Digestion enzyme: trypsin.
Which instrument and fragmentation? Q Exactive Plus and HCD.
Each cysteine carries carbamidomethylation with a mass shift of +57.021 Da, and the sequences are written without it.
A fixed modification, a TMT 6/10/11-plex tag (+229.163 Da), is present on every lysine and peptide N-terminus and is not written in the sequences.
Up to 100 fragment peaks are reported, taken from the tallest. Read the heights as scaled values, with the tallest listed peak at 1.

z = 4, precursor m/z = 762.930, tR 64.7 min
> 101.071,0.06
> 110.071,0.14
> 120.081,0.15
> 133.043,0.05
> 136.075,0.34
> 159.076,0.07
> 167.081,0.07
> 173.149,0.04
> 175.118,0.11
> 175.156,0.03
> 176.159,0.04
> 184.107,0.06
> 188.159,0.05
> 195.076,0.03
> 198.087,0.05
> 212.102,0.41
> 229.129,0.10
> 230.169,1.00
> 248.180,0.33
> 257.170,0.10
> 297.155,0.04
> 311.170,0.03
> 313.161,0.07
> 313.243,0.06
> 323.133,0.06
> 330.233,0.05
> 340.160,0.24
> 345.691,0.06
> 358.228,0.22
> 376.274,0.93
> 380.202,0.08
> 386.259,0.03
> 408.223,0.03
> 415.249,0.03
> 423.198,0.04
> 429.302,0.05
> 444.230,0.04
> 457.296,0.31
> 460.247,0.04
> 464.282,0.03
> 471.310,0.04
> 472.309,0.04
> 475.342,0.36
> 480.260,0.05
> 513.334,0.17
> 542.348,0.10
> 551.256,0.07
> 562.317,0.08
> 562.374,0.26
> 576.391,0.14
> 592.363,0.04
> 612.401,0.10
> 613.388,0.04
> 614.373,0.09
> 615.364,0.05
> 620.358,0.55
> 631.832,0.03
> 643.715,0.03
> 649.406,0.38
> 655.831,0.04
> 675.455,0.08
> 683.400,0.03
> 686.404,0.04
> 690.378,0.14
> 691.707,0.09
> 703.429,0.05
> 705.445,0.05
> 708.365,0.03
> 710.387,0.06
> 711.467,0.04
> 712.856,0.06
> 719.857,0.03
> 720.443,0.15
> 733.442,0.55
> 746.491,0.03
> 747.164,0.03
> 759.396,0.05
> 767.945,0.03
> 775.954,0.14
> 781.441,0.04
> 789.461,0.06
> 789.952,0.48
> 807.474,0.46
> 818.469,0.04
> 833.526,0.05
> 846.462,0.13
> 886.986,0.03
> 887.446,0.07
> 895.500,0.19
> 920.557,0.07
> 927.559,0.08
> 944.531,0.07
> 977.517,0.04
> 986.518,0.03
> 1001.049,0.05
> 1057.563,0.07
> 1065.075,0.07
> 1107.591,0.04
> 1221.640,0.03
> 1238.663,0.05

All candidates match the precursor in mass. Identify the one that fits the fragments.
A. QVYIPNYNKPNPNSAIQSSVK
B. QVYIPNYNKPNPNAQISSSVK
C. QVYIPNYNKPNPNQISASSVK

Answer: C
b and y ions matched in the spectrum: 14 for A, 14 for B and 18 for C.

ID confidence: 99%
Fragment annotation:
| m/z | ion |
|---|---|
| 376.274 | y1 |
| 475.342 | y2 |
| 562.374 | y3 |
| 649.406 | y4 |
| 720.443 | y5 |
| 807.474 | y6 |
| 920.557 | y7 |
| 358.228 | b1 |
| 457.296 | b2 |
| 620.358 | b3 |
| 733.442 | b4 |
| 944.531 | b6 |
| 1107.591 | b7 |
| 1221.640 | b8 |
| 789.952 | b9 2+ |
| 895.500 | b11 2+ |
| 1001.049 | b13 2+ |
| 1065.075 | b14 2+ |
| 789.461 | y6-H2O |
| 781.441 | b9-NH3 2+ |
| 886.986 | b11-NH3 2+ |
| 330.233 | a1 |
| 429.302 | a2 |
| 592.363 | a3 |
| 705.445 | a4 |
| 159.076 | internal SA |
| 184.107 | internal PN-CO |
| 212.102 | internal PN |
| 340.160 | internal PNQ |
| 423.198 | internal PNPN |
| 472.309 | internal NK |
| 551.256 | internal PNPNQ |
| 683.400 | internal NKPN |
| 846.462 | internal PNYNK |
| 101.071 | immonium Q |
| 136.075 | immonium Y |
| 230.169 | tag ion |